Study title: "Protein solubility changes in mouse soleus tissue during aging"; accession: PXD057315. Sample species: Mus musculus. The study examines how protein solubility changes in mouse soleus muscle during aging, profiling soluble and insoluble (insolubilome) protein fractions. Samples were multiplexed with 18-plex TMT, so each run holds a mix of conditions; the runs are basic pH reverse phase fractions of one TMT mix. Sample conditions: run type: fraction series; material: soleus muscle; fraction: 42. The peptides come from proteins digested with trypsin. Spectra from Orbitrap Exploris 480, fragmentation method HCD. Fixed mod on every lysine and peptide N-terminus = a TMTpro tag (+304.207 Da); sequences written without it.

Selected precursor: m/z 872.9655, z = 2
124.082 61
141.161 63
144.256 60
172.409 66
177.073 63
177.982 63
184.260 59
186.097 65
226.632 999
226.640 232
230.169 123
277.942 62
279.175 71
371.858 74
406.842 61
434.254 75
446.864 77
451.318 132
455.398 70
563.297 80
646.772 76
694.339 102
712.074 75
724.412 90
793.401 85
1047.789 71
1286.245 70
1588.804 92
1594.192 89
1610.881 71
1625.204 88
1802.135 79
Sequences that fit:
1. EEMVLDDSAK	0.99
Molecular formula: C62[13C]14H127N13[15N]4O26S; Calculated mass: 1743.9210 Da; Matched intensity: 16%; Bonds covered: 6 of 9; Observed mass: 1743.916 Da
Fragment assignments:
| m/z | ion |
|---|---|
| 434.254 | b1 |
| 451.318 | y1 |
| 563.297 | b2 |
| 694.339 | b3 |
| 724.412 | y4 |
| 793.401 | b4 |